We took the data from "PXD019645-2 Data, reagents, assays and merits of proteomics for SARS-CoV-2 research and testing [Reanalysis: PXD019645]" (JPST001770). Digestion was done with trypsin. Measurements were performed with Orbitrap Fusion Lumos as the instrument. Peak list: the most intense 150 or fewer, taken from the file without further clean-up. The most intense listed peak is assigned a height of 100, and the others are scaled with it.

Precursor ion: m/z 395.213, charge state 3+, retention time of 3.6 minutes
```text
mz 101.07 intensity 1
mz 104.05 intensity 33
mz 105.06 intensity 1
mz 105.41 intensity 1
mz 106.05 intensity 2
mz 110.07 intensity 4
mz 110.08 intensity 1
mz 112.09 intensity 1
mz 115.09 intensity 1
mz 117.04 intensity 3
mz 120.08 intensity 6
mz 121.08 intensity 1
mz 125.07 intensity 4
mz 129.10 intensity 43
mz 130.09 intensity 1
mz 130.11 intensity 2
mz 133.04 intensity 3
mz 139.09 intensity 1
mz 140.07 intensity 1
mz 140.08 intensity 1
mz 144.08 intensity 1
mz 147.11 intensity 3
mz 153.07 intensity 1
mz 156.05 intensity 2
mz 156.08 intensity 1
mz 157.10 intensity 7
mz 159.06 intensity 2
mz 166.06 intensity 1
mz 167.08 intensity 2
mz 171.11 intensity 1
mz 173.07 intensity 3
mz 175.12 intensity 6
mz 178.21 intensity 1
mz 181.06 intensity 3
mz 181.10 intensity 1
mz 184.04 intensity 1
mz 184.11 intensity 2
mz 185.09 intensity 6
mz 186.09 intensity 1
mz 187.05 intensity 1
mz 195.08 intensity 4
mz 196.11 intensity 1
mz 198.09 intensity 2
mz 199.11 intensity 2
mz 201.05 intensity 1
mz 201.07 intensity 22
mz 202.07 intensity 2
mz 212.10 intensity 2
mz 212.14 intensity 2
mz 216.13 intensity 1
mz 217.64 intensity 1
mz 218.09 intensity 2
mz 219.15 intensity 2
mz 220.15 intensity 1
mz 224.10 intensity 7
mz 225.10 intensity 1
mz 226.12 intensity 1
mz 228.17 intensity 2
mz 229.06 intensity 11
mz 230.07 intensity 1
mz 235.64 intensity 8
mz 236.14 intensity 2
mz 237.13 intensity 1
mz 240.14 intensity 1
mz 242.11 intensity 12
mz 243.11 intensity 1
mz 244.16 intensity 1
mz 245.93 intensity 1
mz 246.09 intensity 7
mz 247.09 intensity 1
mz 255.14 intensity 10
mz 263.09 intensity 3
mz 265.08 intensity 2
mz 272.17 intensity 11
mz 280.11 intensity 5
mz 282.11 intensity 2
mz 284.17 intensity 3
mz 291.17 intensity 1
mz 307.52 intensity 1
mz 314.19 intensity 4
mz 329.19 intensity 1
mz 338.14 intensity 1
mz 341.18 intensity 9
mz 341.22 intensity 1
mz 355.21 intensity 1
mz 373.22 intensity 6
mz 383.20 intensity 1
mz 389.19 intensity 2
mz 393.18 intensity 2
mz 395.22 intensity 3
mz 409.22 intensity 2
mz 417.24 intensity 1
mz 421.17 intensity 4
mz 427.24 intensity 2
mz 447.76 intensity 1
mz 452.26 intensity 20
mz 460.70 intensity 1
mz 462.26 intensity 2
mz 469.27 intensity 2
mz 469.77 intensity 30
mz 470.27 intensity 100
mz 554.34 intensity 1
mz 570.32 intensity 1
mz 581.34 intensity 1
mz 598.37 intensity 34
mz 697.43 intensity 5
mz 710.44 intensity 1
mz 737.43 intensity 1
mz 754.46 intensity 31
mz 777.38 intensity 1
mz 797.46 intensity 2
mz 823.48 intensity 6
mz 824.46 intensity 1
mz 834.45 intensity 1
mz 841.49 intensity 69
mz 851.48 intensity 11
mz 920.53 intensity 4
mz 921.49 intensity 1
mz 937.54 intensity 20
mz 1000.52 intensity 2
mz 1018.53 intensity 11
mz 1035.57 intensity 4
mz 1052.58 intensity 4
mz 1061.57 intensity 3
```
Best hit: MNPSGVKPTPR, probability 0.99
Modified residues: none
Molecular formula: C50H86N16O15S
Theoretical neutral mass: 1182.6179 Da
Intensity explained: 73%
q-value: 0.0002
Measured neutral mass: 1182.617 Da
Stretches of unproven order: none
Fragment assignments: y1 175.12, y2 272.17, y3 373.22, y4 470.27, y4 2+ 235.64, y5 598.37, y6 697.43, y7 754.46, y8 841.49, y9 2+ 469.77, y10 1052.58, b2 246.09, y2-NH3 255.14, y3-H2O 355.21, y4-H2O 452.26, y5-NH3 581.34, y5-NH3 2+ 291.17, y7-NH3 737.43, y8-H2O 823.48, y8-NH3 824.46, y9-H2O 920.53, b2-NH3 229.06, a2 218.09, parent 3+ 395.22, internal GV-CO 129.10, internal GV 157.10, internal PS-H2O 167.08, internal PT-CO 171.11, internal PT-H2O 181.10, internal NP-CO 184.11, internal PS 185.09, internal PT 199.11, internal NP 212.10, internal PSG-H2O 224.10, internal VK 228.17, internal PSG 242.11, internal PSGV 341.18, internal PSGVK 469.27, immonium M 104.05, immonium R-NH3 112.09, immonium M 13C 105.06, internal GV-CO 13C 130.11, internal PS 13C 186.09, b2-NH3 13C 230.07, y4 2+ 13C 236.14, internal PSG 13C 243.11, b2 13C 247.09